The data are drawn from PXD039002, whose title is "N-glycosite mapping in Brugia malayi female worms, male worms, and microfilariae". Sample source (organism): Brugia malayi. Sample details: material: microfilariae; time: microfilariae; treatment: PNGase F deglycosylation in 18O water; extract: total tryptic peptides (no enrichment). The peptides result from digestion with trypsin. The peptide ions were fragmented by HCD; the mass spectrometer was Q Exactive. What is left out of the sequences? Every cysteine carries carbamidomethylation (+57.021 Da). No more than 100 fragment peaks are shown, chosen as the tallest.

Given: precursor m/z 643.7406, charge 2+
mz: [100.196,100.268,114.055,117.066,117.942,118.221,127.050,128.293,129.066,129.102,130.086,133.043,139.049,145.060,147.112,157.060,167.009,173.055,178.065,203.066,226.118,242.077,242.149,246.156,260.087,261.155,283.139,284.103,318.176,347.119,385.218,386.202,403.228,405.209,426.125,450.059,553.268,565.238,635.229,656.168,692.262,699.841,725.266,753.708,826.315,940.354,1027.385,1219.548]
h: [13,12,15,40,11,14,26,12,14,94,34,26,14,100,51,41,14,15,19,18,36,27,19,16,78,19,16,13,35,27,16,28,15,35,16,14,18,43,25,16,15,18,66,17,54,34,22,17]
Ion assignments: {"a2": 117.066, "b2-H2O": 127.050, "y1-H2O": 129.102, "y1-NH3": 130.086, "Imm-C(cam)": 133.043, "b2": 145.060, "y1": 147.112, "internal-GD": 173.055, "internal-DS": 203.066, "b3-H2O": 242.077, "b3": 260.087, "y2": 261.155, "y3": 318.176, "b4": 347.119, "y4": 405.209, "y5": 565.238, "prec-NH3^2": 635.229, "y6": 725.266, "y7": 826.315, "y8": 940.354, "y9": 1027.385}
Sequence: SGDSNTCCSGNK, probability 99%
Modifications: only the fixed ones
Molecular formula: C45H75N17O23S2
Monoisotopic mass: 1285.4663 Da
Error: +0.3 ppm
Matched intensity: 65%
Stretches of unproven order: S1-G2